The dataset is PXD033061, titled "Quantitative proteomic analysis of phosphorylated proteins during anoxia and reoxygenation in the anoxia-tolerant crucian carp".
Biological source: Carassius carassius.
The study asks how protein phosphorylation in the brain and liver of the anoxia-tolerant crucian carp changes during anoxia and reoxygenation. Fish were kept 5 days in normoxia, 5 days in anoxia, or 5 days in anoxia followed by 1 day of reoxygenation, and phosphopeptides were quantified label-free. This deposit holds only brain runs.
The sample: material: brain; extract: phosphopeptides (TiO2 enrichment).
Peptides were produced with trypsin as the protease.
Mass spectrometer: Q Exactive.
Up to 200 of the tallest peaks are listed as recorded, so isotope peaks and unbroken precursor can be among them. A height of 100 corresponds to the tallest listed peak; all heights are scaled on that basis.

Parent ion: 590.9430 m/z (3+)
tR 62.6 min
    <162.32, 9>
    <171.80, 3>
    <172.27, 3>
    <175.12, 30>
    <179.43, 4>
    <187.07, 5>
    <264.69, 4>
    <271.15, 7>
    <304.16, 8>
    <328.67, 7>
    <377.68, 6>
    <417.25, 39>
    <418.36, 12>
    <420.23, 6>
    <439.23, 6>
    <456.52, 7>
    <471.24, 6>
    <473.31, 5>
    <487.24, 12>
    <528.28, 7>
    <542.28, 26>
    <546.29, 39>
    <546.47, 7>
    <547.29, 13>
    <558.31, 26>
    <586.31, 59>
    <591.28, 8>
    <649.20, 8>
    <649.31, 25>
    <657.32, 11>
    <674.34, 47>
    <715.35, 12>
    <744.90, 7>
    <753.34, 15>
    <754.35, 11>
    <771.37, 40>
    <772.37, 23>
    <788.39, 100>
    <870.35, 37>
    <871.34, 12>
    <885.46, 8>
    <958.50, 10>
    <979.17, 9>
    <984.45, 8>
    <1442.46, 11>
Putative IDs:
- FRNS(+79.97)VEGLNQEIER 99%
Formula: C71H116N23O28P | Theoretical neutral mass: 1769.8098 Da | Neutral mass: 1769.807 Da
Annotation: [(175.12, "y1"), (304.16, "y2"), (417.25, "y3"), (546.29, "y4"), (674.34, "y5"), (788.39, "y6"), (958.50, "y8"), (870.35, "b7"), (528.28, "y4-H2O"), (657.32, "y5-NH3"), (328.67, "y5-H2O(2+)"), (771.37, "y6-NH3"), (471.24, "y8-NH3(2+)"), (487.24, "b4-H3PO4"), (586.31, "b5-H3PO4"), (715.35, "b6-H3PO4"), (885.46, "b8-H3PO4"), (187.07, "int. EG"), (547.29, "y4 13C"), (772.37, "y6-NH3 13C")]